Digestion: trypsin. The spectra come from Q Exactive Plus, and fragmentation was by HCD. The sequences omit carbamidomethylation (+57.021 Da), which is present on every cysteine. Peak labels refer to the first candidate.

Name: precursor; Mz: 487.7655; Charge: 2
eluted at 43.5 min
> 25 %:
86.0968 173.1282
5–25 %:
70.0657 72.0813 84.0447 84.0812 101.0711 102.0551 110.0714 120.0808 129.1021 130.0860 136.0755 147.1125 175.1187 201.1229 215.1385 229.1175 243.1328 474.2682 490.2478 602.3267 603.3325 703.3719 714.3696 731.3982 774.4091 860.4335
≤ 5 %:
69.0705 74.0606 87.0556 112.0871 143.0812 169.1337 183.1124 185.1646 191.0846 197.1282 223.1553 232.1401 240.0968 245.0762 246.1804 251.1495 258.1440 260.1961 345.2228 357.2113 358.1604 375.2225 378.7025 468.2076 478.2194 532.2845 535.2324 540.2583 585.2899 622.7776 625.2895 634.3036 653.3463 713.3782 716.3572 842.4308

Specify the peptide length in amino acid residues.
Number of residues: 9.

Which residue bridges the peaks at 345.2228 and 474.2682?
The gap amounts to 129.0454; the matching residue is glutamate (E) at residue mass 129.0426.

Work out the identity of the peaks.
[(175.1187, "y1"), (232.1401, "y2"), (345.2228, "y3"), (474.2682, "y4"), (602.3267, "y5"), (703.3719, "y6"), (774.4091, "y7"), (201.1229, "b2"), (378.7025, "y7-H2O^2+"), (183.1124, "b2-H2O"), (173.1282, "a2"), (74.0606, "imm(T)"), (84.0447, "imm(E-H2O)"), (86.0968, "imm(L/I)"), (101.0711, "imm(Q)"), (102.0551, "imm(E)"), (112.0871, "imm(R-NH3)")]

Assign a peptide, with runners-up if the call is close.
SLATQELGR, near certain, 98%
Likely interfering peptide: IEQLDEVK [z=2] - y1 147.1125, b2 243.1328, y2 246.1804, y3 375.2225, y4 490.2478, y5 603.3325, y7 860.4335